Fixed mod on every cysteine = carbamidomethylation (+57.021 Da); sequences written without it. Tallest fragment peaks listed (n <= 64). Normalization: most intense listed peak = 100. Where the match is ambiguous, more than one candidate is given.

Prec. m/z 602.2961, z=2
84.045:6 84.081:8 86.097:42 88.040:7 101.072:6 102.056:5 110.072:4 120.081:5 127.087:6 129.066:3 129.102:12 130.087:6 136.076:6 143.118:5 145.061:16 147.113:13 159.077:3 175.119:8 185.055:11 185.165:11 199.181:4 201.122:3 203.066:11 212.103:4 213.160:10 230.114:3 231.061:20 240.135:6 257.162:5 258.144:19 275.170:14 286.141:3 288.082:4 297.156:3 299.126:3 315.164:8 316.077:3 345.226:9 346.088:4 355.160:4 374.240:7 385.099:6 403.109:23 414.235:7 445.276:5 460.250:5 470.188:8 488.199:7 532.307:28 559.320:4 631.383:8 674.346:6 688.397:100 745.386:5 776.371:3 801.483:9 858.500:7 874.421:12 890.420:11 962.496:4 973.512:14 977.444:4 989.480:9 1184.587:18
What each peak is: 147.113: y1; 275.170: y2; 374.240: y3; 445.276: y4; 532.307: y5; 631.383: y6; 688.397: y7; 801.483: y8; 858.500: y9; 231.061: b2; 346.088: b3; 403.109: b4; 129.102: y1-H2O; 130.087: y1-NH3; 257.162: y2-H2O; 258.144: y2-NH3; 385.099: b4-H2O; 88.040: a1; 203.066: a2; 159.077: int. SA; 286.141: int. N(+0.98)GI; 288.082: int. DN(+0.98)G; 315.164: int. GVSA; 84.045: immonium Q-NH3; 84.081: immonium K-NH3; 86.097: immonium L/I; 101.072: immonium Q
Leading candidate: DDN(+0.98)GIGVSAVQK
Certainty: 99%
Runners-up: none
Mods: deamidation on N3
Theoretical neutral mass: 1202.5779 Da
Share of listed intensity explained: 61%
Bonds covered: 10 of 11
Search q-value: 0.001
Residues whose order the peaks leave open: none

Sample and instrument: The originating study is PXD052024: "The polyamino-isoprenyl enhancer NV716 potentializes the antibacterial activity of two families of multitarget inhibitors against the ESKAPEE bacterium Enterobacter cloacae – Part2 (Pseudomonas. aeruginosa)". Species sampled: Pseudomonas aeruginosa BWHPSA046. Recorded for this sample: strain: PAO1; material: total cell lysate; extract: streptavidin enrichment of desthiobiotin-clicked proteins. Proteins were digested with trypsin. Mass spectrometer used: Q Exactive Plus. Processing: isotope clusters collapsed and converted to charge 1; other peaks left as measured.